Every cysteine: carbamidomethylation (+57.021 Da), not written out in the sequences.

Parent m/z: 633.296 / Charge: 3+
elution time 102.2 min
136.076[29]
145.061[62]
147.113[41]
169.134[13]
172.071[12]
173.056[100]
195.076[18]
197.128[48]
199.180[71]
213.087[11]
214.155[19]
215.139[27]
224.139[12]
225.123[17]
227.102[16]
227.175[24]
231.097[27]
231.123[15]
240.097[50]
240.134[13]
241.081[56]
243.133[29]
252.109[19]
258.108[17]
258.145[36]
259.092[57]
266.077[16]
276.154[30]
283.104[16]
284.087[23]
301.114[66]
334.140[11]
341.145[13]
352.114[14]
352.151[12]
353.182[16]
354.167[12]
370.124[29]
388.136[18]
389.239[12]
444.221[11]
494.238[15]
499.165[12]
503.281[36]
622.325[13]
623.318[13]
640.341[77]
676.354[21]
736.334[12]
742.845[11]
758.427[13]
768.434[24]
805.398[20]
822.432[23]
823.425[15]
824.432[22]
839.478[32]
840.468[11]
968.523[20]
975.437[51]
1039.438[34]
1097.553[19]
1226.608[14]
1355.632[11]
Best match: [Carbamyl]-EQLEEEEEAKHNLEK (0.99)
Modified residues: carbamylation on the N-terminus
Molecular formula: C78H124N22O33
Backbone bonds with an ion: 14 of 14
Residues whose order the peaks leave open: none
Marked peaks: 147.113 = y1, 276.154 = y2, 389.239 = y3, 503.281 = y4, 640.341 = y5, 768.434 = y6, 839.478 = y7, 968.523 = y8, 1097.553 = y9, 1226.608 = y10, 1355.632 = y11, 742.845 = y12^2, 173.056 = b1, 301.114 = b2, 258.145 = y2-18, 622.325 = y5-18, 623.318 = y5-17, 283.104 = b2-18, 284.087 = b2-17, 145.061 = a1, 215.139 = internal-LE-28, 225.123 = internal-LE-18, 231.097 = internal-EE-28, 241.081 = internal-EE-18, 243.133 = internal-LE, 252.109 = internal-HN, 259.092 = internal-EE, 370.124 = internal-EEE-18, 388.136 = internal-EEE, 494.238 = internal-HNLE

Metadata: Material from Homo sapiens was analysed. The digest was prepared with trypsin. Fragmentation = HCD.